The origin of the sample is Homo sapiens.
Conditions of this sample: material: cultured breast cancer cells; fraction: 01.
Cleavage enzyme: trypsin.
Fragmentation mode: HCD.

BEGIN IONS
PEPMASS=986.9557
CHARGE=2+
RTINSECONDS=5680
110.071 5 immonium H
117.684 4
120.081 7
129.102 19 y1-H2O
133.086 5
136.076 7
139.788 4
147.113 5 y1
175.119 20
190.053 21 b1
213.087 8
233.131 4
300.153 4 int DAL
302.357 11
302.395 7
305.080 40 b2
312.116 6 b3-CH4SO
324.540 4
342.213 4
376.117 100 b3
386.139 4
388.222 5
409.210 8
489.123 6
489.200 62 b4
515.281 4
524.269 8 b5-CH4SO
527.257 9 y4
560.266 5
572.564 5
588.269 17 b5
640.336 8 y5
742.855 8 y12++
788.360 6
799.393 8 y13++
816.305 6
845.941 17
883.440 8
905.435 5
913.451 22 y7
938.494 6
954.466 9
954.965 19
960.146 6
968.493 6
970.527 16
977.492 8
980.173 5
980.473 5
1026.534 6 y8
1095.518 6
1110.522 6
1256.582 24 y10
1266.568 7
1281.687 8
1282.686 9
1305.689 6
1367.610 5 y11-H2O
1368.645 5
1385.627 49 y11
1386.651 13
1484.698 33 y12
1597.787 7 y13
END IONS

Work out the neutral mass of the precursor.
With 1.00728 as the proton mass, (m/z − 1.00728) × 2 = 1971.897 Da.

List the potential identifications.
[+42.0106]-M[+15.9949]DALVEDDIC[+57.0215]ILNHEK
Probability correct: 99%

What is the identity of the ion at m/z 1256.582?
The ion at m/z 1256.582 is y10, corresponding to the last 10 residues (DDICILNHEK), charge 1+.